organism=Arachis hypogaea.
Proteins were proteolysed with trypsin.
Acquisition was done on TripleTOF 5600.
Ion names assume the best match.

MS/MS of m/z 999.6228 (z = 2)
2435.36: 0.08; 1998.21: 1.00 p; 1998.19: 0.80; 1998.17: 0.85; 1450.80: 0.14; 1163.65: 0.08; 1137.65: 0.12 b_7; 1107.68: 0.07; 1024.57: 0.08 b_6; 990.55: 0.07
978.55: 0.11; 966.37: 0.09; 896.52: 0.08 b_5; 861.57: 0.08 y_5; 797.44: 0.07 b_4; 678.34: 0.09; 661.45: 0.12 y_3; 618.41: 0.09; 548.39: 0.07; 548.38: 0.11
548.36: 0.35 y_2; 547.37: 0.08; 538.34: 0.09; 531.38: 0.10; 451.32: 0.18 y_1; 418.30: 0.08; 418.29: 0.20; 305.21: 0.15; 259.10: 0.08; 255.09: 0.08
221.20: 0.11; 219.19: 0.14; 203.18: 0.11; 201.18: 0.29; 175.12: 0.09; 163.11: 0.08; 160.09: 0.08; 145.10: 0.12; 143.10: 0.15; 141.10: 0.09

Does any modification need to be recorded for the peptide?
Affirmative: an iTRAQ 8-plex tag on the N-terminus and an iTRAQ 8-plex tag on K12.

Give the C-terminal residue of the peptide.
Lysine, K.

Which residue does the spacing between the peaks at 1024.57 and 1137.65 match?
Spacing 113.08 -> leucine or isoleucine (L/I), residue mass 113.08.

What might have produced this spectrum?
(+304.21)-YESLVQITVIPK(+304.21)
Estimated confidence: firm
Lower-ranked matches: none